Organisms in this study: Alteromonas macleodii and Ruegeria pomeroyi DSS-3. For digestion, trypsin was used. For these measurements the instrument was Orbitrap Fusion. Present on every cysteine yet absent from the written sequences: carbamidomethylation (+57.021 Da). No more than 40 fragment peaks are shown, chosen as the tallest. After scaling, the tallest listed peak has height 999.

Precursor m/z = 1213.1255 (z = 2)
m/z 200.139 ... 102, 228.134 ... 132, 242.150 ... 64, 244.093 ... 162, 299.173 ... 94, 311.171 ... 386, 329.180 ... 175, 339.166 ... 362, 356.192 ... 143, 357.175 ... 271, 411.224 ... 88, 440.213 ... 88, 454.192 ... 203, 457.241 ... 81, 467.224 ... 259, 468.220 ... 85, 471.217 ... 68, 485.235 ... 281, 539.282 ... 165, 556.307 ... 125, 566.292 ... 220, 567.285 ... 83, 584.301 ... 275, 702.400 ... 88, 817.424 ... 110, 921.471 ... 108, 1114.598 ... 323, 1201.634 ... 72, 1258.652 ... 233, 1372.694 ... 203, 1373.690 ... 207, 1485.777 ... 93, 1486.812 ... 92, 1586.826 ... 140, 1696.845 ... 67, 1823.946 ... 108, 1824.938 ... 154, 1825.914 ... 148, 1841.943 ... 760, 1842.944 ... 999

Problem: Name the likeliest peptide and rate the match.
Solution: {"EGGIQVPSATINGSPTVDELEALK": "99%"}

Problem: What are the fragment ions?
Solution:
200.139: int QV-CO
228.134: int QV
242.150: int IQ
244.093: b3
299.173: int GIQ
329.180: a4
339.166: b4-H2O
356.192: int GGIQ
357.175: b4
457.241: a5
467.224: b5-H2O
485.235: b5
556.307: a6
566.292: b6-H2O
584.301: b6
702.400: y6
817.424: y7
921.471: y18^2
1114.598: y10
1201.634: y11
1258.652: y12
1372.694: y13
1373.690: y13 iso1
1485.777: y14
1586.826: y15
1823.946: y18-H2O
1824.938: y18-H2O iso1
1841.943: y18
1842.944: y18 iso1

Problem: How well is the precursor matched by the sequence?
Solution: Theoretical m/z 1213.1265; mass error -0.8 ppm.